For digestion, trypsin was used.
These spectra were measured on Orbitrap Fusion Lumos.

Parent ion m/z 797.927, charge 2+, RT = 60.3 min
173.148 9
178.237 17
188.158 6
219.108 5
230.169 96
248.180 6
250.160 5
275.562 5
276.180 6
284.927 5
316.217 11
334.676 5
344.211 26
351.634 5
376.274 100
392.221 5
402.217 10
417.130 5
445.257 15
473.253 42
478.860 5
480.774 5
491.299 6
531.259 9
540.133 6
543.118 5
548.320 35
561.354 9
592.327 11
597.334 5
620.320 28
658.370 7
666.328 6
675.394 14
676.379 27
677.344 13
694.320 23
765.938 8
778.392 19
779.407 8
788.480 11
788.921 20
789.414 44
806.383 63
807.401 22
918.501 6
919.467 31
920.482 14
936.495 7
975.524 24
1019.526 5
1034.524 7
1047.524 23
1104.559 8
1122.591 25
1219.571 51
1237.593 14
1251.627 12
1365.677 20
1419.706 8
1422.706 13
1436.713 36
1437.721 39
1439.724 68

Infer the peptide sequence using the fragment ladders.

Precursor at m/z 797.927 and 2+, hence neutral mass 1593.839 Da.

Reading from the C-terminal end, the y series starts at water plus a proton (19.018):
y1 376.274: +357.256 = K(+229.16)
y2 491.299: +115.025 = D
y3 548.320: +57.021 = G
y4 676.379: +128.059 = Q
y6 918.501: +242.122 = tentatively E + L/I, order unknown
y7 975.524: +57.023 = G
y8 1122.591: +147.067 = F
y9 1251.627: +129.036 = E
From the final y ion to the whole peptide (MH+): 343.22 = N with the terminal +229.16

b series read N-terminus first; origin at a proton (1.007):
b1 344.211: +343.204 = N with the terminal +229.16
b2 473.253: +129.042 = E
b3 620.320: +147.067 = F
b4 677.344: +57.024 = G
b5 806.383: +129.039 = E
b6 919.467: +113.084 = L/I
b7 1047.524: +128.057 = Q
b9 1219.571: +172.047 = tentatively D + G, order unknown
Last b ion to whole peptide (MH+, less water): 357.27 = K(+229.16)

The match is [TMT6plex]-NEFGEIQGDK[TMT6plex] (calculated mass 1593.840 Da). The steps do not tell L from I, so the letters chosen there are not shown by the ladders.

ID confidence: 99%
Explained peaks:
376.274 y1
491.299 y2
548.320 y3
676.379 y4
918.501 y6
975.524 y7
1122.591 y8
1251.627 y9
344.211 b1
473.253 b2
620.320 b3
677.344 b4
806.383 b5
919.467 b6
1047.524 b7
1219.571 b9
658.370 y4-H2O
316.217 a1
445.257 a2
592.327 a3
778.392 a5
1019.526 a7
788.921 prec-H2O++
789.414 prec-NH3++
230.169 intact tag